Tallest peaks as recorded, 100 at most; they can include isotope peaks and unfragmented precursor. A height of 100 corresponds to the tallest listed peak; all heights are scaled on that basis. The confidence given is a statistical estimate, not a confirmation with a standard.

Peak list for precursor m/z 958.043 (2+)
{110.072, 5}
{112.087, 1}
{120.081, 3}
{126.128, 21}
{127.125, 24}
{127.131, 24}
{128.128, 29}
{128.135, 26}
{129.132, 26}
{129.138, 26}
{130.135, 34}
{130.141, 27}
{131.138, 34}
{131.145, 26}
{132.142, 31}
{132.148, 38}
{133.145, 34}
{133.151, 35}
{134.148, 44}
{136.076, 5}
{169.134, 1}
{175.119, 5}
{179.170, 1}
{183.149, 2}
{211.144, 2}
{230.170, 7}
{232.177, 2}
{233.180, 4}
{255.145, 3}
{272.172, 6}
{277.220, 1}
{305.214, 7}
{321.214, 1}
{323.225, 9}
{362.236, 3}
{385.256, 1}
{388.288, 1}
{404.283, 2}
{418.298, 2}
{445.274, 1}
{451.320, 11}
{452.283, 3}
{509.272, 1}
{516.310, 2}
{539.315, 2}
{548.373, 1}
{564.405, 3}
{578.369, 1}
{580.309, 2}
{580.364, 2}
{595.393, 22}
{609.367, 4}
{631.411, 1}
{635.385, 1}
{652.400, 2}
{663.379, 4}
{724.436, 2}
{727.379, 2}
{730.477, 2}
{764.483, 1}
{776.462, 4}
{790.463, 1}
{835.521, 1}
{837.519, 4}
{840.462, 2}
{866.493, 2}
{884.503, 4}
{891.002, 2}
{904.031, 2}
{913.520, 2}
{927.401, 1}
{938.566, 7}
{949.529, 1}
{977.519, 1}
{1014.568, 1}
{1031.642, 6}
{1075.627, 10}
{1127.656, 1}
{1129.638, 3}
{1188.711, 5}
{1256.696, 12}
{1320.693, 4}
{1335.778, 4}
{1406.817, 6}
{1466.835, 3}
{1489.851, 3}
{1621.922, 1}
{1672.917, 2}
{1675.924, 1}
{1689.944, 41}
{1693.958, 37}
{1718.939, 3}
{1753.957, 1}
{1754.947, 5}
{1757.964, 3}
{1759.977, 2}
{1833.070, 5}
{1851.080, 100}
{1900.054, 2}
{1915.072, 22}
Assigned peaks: 110.072 = immonium H; 112.087 = immonium R-NH3; 120.081 = immonium F; 126.128 = reporter ion; 127.125 = reporter ion; 127.131 = reporter ion; 128.128 = reporter ion; 128.135 = reporter ion; 129.132 = reporter ion; 129.138 = reporter ion; 130.135 = reporter ion; 130.141 = reporter ion; 131.138 = reporter ion; 131.145 = reporter ion; 132.142 = reporter ion; 132.148 = reporter ion; 133.145 = reporter ion; 133.151 = reporter ion; 134.148 = reporter ion; 175.119 = y(1); 255.145 = y(2)-NH3; 272.172 = y(2); 305.214 = tag ion; 362.236 = b(1); 385.256 = y(3); 445.274 = b(2)-CH4SO; 509.272 = b(2); 516.310 = b(3)-CH4SO; 578.369 = y(5)-NH3; 580.309 = b(3); 595.393 = y(5); 663.379 = b(4)-CH4SO; 724.436 = y(6); 727.379 = b(4); 776.462 = b(5)-CH4SO; 837.519 = y(7); 840.462 = b(5); 913.520 = b(6)-CH4SO; 938.566 = y(8); 949.529 = p-NH3++; 977.519 = b(6); 1014.568 = b(7)-CH4SO; 1075.627 = y(9); 1127.656 = b(8)-CH4SO; 1188.711 = y(10); 1256.696 = b(9)-CH4SO; 1320.693 = b(9); 1335.778 = y(11); 1406.817 = y(12); 1466.835 = b(11)-CH4SO; 1489.851 = y(13)-CH4SO; 1915.072 = p
Best match: (tmtpro)-GM(ox)AFLHTLEPLLPR (secure, 99%)
Modifications: a TMTpro tag on the N-terminus and oxidation on M2
Chemical formula: C82[13C]7H144N20[15N]2O22S
Theoretical neutral mass: 1914.0722 Da
Explained intensity: 68%
Bonds covered: 12 of 13
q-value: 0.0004
Observed mass: 1914.071 Da

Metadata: The sample was obtained from Python bivittatus. Sample details: material: heart ventricle tissue; mixed: pooled feeding timepoints (TMT multiplex). Peptides were generated by digestion with trypsin. These spectra were measured on Q Exactive HF-X. Fragment peaks have been charge-reduced to 1+ wherever their charge could be determined.